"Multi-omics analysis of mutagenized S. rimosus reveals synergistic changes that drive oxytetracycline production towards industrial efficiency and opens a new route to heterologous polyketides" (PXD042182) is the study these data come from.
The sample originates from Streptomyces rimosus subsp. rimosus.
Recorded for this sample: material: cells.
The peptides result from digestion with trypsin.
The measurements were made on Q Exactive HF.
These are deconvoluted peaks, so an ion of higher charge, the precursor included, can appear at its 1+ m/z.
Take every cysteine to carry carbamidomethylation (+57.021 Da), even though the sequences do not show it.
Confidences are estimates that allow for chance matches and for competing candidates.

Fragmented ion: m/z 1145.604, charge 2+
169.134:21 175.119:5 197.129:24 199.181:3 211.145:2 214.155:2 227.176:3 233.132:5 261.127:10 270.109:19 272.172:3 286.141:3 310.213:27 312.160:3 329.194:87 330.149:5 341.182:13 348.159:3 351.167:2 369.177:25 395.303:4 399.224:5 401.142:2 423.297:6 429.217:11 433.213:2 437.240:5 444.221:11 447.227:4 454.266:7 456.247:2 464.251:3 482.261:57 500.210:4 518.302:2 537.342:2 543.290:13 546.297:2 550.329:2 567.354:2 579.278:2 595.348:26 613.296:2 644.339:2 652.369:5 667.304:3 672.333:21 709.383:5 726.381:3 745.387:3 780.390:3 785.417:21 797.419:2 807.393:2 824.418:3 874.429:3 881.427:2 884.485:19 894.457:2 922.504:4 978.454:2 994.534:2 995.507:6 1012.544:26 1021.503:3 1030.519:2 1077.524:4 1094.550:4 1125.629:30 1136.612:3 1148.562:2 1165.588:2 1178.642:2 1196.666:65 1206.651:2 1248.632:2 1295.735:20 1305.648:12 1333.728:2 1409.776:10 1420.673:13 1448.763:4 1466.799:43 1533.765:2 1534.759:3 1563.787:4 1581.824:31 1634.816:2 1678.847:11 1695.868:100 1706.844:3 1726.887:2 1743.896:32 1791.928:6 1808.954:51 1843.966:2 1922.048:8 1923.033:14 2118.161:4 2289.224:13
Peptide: GDPVLINDGNVALQVIEVDGPR, 99%
Mods: none | Explained intensity: 79% | Bond coverage: 20 of 21 | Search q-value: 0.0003 | Protein match: Pyruvate kinase (pyk1, A0ABY3YYB1) | Protein positions: 118-139 | Species: Streptomyces rimosus | Residues whose order the peaks leave open: G1-D2
Peaks accounted for:
* 1695.868 = y16+
* 329.194 = y3+
* 1196.666 = y11+
* 482.261 = b5+
* 1808.954 = y17+
* 1466.799 = y14+
* 1581.824 = y15+
* 1125.629 = y10+
* 310.213 = int(PVL)
* 595.348 = b6+
* 1012.544 = y9+
* 369.177 = b4+
* 197.129 = int(PV)
* 785.417 = y7+
* 169.134 = int(PV-CO)
* 672.333 = y6+
* 1295.735 = y12+
* 884.485 = y8+
* 270.109 = b3+
* 341.182 = a4+
* 543.290 = y5+
* 1678.847 = y16-NH3+
* 444.221 = y4+
* 1409.776 = y13+
* 1922.048 = y18+
* 454.266 = a5+
* 1791.928 = y17-NH3+
* 423.297 = int(PVLI)
* 652.369 = int(PVLIND)
* 709.383 = b7+
* 175.119 = y1+
* 1094.550 = b11+
* 1077.524 = b11-NH3+
* 2118.161 = y20+
* 227.176 = int(LI)
* 1136.612 = parent-H2O++
* 199.181 = int(LI-CO)
* 824.418 = b8+
* 464.251 = b5-H2O+
* 272.172 = y2+
* 1165.588 = b12+
* 978.454 = b10-NH3+
* 807.393 = b8-NH3+
* 1148.562 = b12-NH3+
* 537.342 = int(PVLIN)
* 567.354 = a6+
* 351.167 = b4-H2O+
* 994.534 = y9-H2O+
* 456.247 = int(LIND)
* 401.142 = int(NDGN)